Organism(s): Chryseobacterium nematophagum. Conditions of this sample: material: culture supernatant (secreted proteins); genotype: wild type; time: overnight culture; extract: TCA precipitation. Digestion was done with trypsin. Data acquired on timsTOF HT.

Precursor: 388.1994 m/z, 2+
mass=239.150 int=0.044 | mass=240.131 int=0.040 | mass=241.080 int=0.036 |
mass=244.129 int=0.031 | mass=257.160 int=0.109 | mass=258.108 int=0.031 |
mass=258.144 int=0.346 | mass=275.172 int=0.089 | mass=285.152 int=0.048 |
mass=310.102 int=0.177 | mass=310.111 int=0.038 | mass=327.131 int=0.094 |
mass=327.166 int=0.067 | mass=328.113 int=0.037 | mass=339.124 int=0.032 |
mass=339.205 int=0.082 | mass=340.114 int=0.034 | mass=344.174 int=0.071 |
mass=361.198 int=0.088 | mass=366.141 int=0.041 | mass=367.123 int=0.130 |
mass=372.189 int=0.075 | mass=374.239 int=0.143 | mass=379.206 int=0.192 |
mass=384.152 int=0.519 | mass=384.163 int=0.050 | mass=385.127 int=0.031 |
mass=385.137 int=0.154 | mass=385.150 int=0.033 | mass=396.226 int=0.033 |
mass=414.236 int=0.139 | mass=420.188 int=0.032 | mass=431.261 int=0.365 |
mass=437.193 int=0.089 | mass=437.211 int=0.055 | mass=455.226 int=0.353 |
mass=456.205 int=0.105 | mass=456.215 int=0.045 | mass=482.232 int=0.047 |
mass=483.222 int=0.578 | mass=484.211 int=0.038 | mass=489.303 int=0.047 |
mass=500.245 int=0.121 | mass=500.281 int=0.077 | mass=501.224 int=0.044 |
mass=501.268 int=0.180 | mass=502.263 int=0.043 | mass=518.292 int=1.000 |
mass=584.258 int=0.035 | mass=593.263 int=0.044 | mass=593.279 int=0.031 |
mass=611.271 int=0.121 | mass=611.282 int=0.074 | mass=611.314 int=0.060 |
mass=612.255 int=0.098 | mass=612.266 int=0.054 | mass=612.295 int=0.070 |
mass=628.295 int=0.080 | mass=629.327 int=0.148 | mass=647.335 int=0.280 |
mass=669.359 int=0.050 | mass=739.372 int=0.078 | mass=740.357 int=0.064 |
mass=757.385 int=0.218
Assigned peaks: 275.17 (y2+) | 374.24 (y3+) | 431.26 (y4+) | 518.29 (y5+) | 647.34 (y6+) | 258.11 (b2+) | 501.22 (b5+) | 257.16 (y2-H2O+) | 258.14 (y2-NH3+) | 414.24 (y4-NH3+) | 500.28 (y5-H2O+) | 501.27 (y5-NH3+) | 629.33 (y6-H2O+) | 241.08 (b2-NH3+) | 327.13 (b3-H2O+) | 328.11 (b3-NH3+) | 384.15 (b4-H2O+) | 385.14 (b4-NH3+) | 483.22 (b5-H2O+) | 611.28 (b6-H2O+) | 612.27 (b6-NH3+) | 244.13 (internal SGV) | 372.19 (internal SGVQ)
Putative IDs:
  QESGVQK, probability 99%
Chemical formula: C31H54N10O13 | Calculated monoisotopic mass: 774.3872 Da | Error: -3.8 ppm | Backbone bonds with an ion: 5 of 6 | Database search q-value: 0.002 | Peptide ends: one end was not made by the enzyme | Residues whose order the peaks leave open: Q6-K7